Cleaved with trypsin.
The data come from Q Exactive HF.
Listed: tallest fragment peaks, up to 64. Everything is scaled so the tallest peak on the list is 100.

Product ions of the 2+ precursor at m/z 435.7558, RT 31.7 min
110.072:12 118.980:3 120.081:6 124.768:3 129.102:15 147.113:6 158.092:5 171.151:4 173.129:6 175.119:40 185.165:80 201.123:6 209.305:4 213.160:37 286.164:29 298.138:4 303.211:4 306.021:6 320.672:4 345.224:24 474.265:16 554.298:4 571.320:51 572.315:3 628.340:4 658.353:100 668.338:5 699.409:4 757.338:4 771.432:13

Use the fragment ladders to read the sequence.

The neutral mass is 869.497 Da for the 2+ precursor at m/z 435.7558.

y series, C-terminal residue first, counted from water plus a proton (19.018):
y1 175.119: +156.101 = R
y3 345.224: +170.105 = a mass that would fit A + V, or G + L/I
y4 474.265: +129.041 = E
y5 571.320: +97.055 = P
y6 658.353: +87.033 = S
y7 771.432: +113.079 = L/I
Going from the last y ion to the whole peptide (MH+): 99.07 = V

Putting the steps together: VLSPE[170.105 Da]R. This is not a full sequence. Each L may be isoleucine.

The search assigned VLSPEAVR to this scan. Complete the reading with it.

The gap of 170.105 is AV, calculated 170.106.
Total: 869.497 Da calculated, 869.497 Da from the precursor.

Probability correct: 99%
Peak annotations: 158.092 (y1-NH3), 173.129 (internal LS-CO), 175.119 (y1), 185.165 (a2), 201.123 (internal LS), 213.160 (b2), 286.164 (y5++), 298.138 (internal PEA), 320.672 (y6-H2O++), 345.224 (y3), 474.265 (y4), 554.298 (y5-NH3), 571.320 (y5), 658.353 (y6), 771.432 (y7)